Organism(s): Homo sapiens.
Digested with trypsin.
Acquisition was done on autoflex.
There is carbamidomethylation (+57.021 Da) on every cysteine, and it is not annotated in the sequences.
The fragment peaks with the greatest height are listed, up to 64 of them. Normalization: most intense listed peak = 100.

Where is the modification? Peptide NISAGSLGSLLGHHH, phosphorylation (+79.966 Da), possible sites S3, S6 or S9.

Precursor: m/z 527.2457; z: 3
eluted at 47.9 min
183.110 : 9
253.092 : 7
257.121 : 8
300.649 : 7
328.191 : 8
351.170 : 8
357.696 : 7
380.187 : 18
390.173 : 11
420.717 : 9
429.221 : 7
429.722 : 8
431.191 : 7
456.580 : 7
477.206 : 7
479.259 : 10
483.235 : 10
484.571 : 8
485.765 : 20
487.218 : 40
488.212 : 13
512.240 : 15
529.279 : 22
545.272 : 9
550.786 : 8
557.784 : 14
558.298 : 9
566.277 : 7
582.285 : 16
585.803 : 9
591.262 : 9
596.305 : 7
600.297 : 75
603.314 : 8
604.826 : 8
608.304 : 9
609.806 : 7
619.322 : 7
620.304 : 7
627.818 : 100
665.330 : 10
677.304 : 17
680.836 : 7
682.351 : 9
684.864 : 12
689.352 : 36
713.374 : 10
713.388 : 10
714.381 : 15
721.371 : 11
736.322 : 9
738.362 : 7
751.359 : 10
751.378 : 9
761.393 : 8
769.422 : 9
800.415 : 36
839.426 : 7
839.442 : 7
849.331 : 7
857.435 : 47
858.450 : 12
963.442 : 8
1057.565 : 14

The position is S3, as in NIS[+79.9663]AGSLGSLLGHHH. Looking at y(10)(2+) at 529.279, y(11)(2+) at 557.784 and y(10) at 1057.565, the match is with S3, not with S6. There is a fit between y(10)(2+) at 529.279, y(7) at 800.415 and y(8) at 857.435 and S3, and none between y(10)(2+) at 529.279, y(7) at 800.415 and y(8) at 857.435 and S9.

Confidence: 99%
Fragment annotation: 487.22 y(4) | 600.30 y(5) | 300.65 y(5)(2+) | 713.39 y(6) | 800.42 y(7) | 857.44 y(8) | 429.22 y(8)(2+) | 485.77 y(9)(2+) | 1057.57 y(10) | 529.28 y(10)(2+) | 557.78 y(11)(2+) | 839.43 y(8)-18 | 627.82 y(13)-98(2+) | 512.24 b(6)-98 | 682.35 b(8)-98